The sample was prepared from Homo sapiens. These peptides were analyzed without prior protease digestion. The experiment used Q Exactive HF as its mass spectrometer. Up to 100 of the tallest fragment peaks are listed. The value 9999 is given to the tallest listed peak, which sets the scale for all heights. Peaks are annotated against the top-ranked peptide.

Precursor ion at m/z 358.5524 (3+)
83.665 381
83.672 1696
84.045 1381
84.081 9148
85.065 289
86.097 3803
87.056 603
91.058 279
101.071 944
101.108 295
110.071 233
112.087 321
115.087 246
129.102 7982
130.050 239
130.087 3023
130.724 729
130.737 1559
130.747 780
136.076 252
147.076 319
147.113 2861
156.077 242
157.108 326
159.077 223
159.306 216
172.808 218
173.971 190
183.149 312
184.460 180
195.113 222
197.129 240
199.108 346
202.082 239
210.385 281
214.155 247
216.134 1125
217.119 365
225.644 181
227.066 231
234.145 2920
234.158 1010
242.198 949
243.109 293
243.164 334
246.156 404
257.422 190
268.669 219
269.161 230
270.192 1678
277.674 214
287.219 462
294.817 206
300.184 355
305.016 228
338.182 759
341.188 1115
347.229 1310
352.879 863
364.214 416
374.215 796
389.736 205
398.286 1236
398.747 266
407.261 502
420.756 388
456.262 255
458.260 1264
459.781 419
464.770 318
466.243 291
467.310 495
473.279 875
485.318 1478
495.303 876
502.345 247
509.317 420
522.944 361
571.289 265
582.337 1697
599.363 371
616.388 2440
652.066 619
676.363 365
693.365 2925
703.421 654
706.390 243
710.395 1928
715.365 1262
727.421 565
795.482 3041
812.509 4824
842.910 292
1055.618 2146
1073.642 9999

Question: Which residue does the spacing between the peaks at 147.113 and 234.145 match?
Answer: The observed gap, 87.032, agrees with the residue mass of serine (S), 87.032.

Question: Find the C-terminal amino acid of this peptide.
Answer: That is lysine (K).

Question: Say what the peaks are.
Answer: 147.113 (y1), 234.145 (y2), 347.229 (y3), 676.363 (y6), 270.192 (b2), 398.286 (b3), 485.318 (b4), 243.164 (b4(2+)), 599.363 (b5), 300.184 (b5(2+)), 727.421 (b6), 364.214 (b6(2+)), 420.756 (b7(2+)), 129.102 (y1-H2O), 130.087 (y1-NH3), 216.134 (y2-H2O), 217.119 (y2-NH3), 458.260 (y4-NH3), 467.310 (b4-H2O), 234.158 (b4-H2O(2+)), 582.337 (b5-NH3), 710.395 (b6-NH3), 242.198 (a2), 352.879 (prec-NH3(3+)), 1073.642 (prec), 84.045 (Imm-Q-NH3), 84.081 (Imm-K-NH3), 86.097 (Imm-L/I), 87.056 (Imm-N), 101.071 (Imm-Q), 101.108 (Imm-K), 112.087 (Imm-R-NH3)

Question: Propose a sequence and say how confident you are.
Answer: RIKSNQISK, 99%

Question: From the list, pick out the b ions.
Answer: b2, b3, b4, b5, b6 and b7.

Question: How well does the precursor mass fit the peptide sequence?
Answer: The deviation from the calculated m/z of 358.5524 is +0.1 ppm.

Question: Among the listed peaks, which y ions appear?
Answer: y1, y2, y3 and y6.